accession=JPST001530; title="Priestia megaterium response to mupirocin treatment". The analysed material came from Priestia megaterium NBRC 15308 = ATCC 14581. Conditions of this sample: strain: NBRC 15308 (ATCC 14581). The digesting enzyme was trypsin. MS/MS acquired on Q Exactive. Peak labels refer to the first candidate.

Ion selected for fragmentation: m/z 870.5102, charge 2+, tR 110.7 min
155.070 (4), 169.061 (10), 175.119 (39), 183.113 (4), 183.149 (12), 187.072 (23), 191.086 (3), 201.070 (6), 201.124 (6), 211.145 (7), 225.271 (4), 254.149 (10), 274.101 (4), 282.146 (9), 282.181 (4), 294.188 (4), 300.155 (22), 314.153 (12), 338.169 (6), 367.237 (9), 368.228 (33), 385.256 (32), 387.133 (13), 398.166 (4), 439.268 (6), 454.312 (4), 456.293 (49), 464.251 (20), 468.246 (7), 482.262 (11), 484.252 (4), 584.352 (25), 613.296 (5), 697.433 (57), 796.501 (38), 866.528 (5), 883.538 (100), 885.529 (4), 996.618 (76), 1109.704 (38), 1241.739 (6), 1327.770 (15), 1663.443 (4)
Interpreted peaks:
y1 175.119
y3 385.256
y4 456.293
y5 584.352
y6 697.433
y7 796.501
y8 883.538
y9 996.618
y10 1109.704
y12 1327.770
b2 187.072
b3 300.155
y3-NH3 368.228
y4-NH3 439.268
b2-H2O 169.061
b3-H2O 282.146
b5-H2O 482.262
b6-H2O 613.296
int LS-H2O 183.113
int PI-CO 183.149
int LS 201.124
int PI 211.145
int API 282.181
Likeliest peptide: EGLLSMLLSVLQAPIR, very strong
PTMs: none | Calculated monoisotopic mass: 1739.0015 Da | Cleavages seen: 12 of 15 | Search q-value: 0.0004 | Protein match: Large ribosomal subunit protein uL10 (rplJ, A0A0B6ANX8) | Location: 133-148 | Taxon: Priestia megaterium | Observed mass: 1739.006 Da | Order not fixed by the main ion series: E1-G2, S5-M6, P14-I15